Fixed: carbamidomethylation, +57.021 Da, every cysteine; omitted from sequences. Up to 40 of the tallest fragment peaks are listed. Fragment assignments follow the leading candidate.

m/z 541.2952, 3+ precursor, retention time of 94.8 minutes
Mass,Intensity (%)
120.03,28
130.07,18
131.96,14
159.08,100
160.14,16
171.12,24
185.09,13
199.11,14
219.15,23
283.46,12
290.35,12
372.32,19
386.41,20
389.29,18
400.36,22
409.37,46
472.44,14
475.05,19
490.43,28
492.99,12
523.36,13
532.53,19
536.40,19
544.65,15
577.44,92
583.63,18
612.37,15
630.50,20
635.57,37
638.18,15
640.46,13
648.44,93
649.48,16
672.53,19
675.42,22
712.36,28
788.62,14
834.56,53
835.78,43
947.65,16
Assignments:
- 389.29: y3 +LTR
- 490.43: y4 +T
- 577.44: y5 +S
- 648.44: y6 +A
- 834.56: y7 +W
- 947.65: y8 +L
- 171.12: b2 +LG
- 675.42: b7
- 788.62: b8 +L
- 523.36: b10^2+ +WA
- 372.32: y3-NH3
- 472.44: y4-H2O
- 630.50: y6-H2O
- 536.40: y10-H2O^2+
- 120.03: immonium F
- 159.08: immonium W
- 649.48: y6 iso1
Putative peptide: LGQSFAALWASTLTR - near certain
Chemical formula: C74H116N20O21
Calculated monoisotopic mass: 1620.8624 Da
Precursor mass error: +0.8 ppm
Explained intensity: 56%
Backbone bonds with an ion: 7 of 14
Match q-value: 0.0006
Stretches of unproven order: L1-G2, Q3-A7, L13-R15

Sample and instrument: The material is from Methylorubrum extorquens PA1. Recorded for this sample: strain: PA1; material: bacterial cells. The enzyme used for digestion was trypsin. How were the spectra acquired? On Orbitrap Fusion, using HCD. Expect fragment mass errors of up to 0.5 m/z.